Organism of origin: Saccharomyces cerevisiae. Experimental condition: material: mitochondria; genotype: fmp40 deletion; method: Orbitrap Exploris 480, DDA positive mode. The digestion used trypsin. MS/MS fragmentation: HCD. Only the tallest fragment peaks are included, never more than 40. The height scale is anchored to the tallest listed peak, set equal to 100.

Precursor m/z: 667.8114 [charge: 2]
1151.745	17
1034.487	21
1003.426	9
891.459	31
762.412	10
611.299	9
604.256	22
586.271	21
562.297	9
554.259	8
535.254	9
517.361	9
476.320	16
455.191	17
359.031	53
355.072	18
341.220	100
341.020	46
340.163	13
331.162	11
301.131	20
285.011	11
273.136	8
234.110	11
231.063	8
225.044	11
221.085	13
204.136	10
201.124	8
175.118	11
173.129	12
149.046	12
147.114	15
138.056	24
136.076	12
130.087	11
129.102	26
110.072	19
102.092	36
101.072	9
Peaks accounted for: 129.102 y_1-H2O, 1034.487 y_8, 586.271 y_9++, 301.131 b_2, 110.072 immonium H, 147.114 y_1, 136.076 immonium Y, 331.162 y_3-H2O, 130.087 y_1-NH3, 535.254 y_4, 101.072 immonium Q, 273.136 a_2
First choice: YHEEQIWSDK, very likely, 90%
Molecular formula: C60H83N15O20
Cleavages seen: 4 of 9
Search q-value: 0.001
Source protein: Sensitive to high expression protein 9, mitochondrial (SHE9, Q04172)
Position in protein: 281-290
Species: Saccharomyces cerevisiae
Neutral mass: 1333.608 Da